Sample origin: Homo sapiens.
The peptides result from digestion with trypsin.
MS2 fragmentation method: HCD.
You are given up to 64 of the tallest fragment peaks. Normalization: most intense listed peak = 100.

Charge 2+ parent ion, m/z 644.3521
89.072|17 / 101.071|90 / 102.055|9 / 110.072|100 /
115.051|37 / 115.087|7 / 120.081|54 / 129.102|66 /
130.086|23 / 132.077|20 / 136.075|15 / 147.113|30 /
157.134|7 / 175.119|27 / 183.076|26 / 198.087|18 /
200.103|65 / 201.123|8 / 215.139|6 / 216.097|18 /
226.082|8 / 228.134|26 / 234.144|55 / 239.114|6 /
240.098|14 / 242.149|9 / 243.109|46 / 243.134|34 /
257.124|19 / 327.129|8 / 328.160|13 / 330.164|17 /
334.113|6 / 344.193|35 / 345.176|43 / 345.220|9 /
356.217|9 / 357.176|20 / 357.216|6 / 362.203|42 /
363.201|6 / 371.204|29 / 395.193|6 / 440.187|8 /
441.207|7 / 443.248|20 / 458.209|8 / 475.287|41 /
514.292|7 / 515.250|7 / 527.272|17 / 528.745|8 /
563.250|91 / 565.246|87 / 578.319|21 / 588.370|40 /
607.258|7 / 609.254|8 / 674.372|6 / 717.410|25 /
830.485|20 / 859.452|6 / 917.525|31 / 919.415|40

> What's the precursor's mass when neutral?
The value is 1286.690 Da, the product of (m/z − 1.00728) and 2.

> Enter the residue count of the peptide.
11 amino acid residues.

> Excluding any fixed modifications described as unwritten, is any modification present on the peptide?
Yes. Modification list: carbamylation on the N-terminus.

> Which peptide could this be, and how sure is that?
(+43.01)-AQQSLELIQSK
Confidence in the match: firm, 99%
Also possible: none in contention

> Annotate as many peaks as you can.
101.071: immonium Q | 129.102: y1-H2O | 234.144: y2 | 243.109: b2 | 345.176: y3-NH3 | 362.203: y3 | 475.287: y4 | 588.370: y5 | 115.051: b1 | 344.193: y3-H2O | 917.525: y8 | 147.113: y1 | 717.410: y6 | 130.086: y1-NH3 | 578.319: y10-H2O(2+) | 443.248: int. SLEL | 330.164: int. SLE | 356.217: int. LEL | 102.055: immonium E | 226.082: b2-NH3 | 440.187: b4-H2O | 514.292: y9-H2O(2+)

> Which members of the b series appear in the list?
b1 and b2.

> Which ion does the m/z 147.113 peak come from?
Ion y1 is the peak at m/z 147.113: the last residue (K), charge 1+.

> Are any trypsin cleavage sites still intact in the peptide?
Zero.

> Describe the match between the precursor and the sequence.
By calculation the m/z is 644.3488, which means an error of +5.1 ppm.